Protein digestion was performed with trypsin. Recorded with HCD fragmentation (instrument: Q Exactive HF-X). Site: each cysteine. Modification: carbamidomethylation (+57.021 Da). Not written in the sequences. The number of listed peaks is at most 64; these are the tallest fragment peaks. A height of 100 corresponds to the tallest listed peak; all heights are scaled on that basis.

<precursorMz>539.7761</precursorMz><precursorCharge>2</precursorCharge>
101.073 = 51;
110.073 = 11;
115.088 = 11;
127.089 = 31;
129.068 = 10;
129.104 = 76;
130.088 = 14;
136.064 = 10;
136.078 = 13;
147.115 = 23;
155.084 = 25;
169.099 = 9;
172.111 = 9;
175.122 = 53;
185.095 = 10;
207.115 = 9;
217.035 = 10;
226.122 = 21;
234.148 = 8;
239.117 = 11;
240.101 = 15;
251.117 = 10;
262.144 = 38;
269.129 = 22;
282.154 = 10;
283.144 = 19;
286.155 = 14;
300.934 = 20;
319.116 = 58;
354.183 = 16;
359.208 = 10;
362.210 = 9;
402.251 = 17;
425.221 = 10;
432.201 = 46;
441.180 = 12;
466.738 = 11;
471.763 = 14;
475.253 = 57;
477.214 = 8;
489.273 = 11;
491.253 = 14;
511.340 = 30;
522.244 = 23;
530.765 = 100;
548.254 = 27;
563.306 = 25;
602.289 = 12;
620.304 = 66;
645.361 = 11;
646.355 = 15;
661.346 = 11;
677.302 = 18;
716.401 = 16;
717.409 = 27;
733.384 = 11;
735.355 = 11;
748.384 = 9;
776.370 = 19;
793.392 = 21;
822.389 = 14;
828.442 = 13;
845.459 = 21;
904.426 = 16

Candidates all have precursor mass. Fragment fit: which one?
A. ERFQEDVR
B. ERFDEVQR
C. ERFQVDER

B, that is, ERFDEVQR. For the b and y ions, the match counts are 5 for A, 9 for B and 5 for C.

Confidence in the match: very high
Peak labels: 530.765 is precursor-H2O^2 | 475.253 is y7^2 | 175.122 is y1 | 101.073 is imm(Q) | 548.254 is b4 | 269.129 is b2-NH3 | 793.392 is y6 | 776.370 is b6 | 677.302 is b5 | 402.251 is y3 | 904.426 is b7 | 286.155 is b2 | 466.738 is y7-NH3^2